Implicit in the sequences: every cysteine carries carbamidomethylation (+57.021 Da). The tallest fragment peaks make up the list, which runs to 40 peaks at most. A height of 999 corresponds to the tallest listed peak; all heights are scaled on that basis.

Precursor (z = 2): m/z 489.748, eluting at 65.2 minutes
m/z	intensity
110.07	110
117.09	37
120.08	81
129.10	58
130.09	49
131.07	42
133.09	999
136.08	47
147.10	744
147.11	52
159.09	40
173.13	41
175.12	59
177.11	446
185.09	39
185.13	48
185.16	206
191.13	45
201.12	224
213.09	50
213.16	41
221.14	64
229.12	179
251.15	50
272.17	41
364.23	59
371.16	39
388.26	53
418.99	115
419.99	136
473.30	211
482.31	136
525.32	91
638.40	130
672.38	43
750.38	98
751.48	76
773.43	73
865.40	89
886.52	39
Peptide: IDAFDLER 90%
Molecular formula: C43H67N11O15; Theoretical neutral mass: 977.4818 Da; Matched intensity: 14%; Bond coverage: 3 of 7; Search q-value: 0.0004; Source protein: serine--tRNA ligase (A0A0F7SQZ0); Location: 156-163; Organism: Phaffia rhodozyma
Fragment annotation: F immonium = 120.08; y1 = 175.12; a2 = 201.12; b2 = 229.12; y6 = 750.38; y7 = 865.40
Apparently also in the isolation window: DLILHLAGK, 2+, precursor 490.30. Ions: y1 = 147.11; y4 = 388.26; y5 = 525.32; y6 = 638.40; y7 = 751.48

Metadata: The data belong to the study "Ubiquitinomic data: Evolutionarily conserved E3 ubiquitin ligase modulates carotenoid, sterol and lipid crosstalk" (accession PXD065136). Sample origin: Phaffia rhodozyma. The sample: strain: CBS 6938; material: cells; time: 12 h culture; extract: K-ε-GG ubiquitin remnant peptide enrichment. enzyme=trypsin. Acquisition: HCD on Q Exactive HF-X.